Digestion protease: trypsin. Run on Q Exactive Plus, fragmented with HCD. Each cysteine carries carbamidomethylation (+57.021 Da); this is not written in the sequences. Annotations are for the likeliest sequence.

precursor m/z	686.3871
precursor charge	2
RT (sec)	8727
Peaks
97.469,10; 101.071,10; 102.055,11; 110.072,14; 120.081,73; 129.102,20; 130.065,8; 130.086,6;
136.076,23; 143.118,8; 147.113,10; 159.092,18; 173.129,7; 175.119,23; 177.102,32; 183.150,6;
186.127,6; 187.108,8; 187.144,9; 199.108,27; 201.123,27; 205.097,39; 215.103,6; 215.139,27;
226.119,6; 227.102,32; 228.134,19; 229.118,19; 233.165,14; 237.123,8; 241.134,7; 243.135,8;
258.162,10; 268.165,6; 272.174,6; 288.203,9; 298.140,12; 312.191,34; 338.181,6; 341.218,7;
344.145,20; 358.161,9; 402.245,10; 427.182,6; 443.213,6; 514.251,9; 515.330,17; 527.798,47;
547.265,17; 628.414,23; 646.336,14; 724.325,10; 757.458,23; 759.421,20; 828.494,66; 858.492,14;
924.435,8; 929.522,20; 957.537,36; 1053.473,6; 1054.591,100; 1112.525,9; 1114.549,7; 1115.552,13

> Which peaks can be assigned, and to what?
ion	m/z
y1 +R	175.119
y2 +L	288.203
y3 +N	402.245
y4 +L	515.330
y5 +L	628.414
y6 +E	757.458
y7 +A	828.494
y8 +E	957.537
y9 +P	1054.591
y9^2+	527.798
b2 +GF	205.097
a2	177.102
int(PE-28)	199.108
int(EL-28)	215.139
int(PE)	227.102
int(LN)	228.134
int(EL)	243.135
int(PEA)	298.140
int(LLN)	341.218
int(PEAE)	427.182
int(EAEL)	443.213
imm. E	102.055
imm. F	120.081

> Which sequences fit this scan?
{"GFLPEAELLNLR": 0.99}

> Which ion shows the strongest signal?
Peak at m/z 1054.591, assigned y9: the last 9 residues (PEAELLNLR), charge 1+.

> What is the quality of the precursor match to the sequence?
That is an error of +2.8 ppm, since the calculated m/z is 686.3852.

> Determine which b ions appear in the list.
b2.